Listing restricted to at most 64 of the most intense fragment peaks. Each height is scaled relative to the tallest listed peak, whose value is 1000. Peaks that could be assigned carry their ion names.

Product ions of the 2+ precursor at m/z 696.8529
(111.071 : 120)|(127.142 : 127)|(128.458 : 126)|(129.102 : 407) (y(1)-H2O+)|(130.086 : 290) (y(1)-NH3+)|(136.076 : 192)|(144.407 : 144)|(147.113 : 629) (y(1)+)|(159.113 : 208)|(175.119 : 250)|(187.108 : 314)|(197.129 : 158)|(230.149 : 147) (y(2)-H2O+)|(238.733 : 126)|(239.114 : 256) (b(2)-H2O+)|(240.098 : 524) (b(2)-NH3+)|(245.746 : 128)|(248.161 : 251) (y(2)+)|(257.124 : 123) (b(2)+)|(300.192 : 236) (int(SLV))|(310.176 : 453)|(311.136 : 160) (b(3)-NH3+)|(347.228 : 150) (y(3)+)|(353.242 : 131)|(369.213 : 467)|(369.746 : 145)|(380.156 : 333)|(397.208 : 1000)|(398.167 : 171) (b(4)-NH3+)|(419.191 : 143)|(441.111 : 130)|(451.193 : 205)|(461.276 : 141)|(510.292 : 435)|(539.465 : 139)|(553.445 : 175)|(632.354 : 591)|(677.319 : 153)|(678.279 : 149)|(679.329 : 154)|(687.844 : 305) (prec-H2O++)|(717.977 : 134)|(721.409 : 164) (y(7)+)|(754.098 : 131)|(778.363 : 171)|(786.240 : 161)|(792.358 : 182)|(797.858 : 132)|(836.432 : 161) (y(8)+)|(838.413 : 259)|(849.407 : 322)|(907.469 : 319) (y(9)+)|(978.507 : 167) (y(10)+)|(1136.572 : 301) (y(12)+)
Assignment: QQASAADSSSLVTK 0.99
PTMs: none
Elemental formula: C56H97N17O24
Mass error: +1.4 ppm
Matched intensity: 36%
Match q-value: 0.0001
Taxon: Sparus aurata
Neutral mass: 1391.691 Da
Order not fixed by the main ion series: A3-S4, S8-L11

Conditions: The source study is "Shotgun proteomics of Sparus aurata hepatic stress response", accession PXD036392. The origin of the sample is Sparus aurata. Sample details: material: liver; trial: overcrowding; time: 54 days. The sample was digested using trypsin. Data were collected on Q Exactive.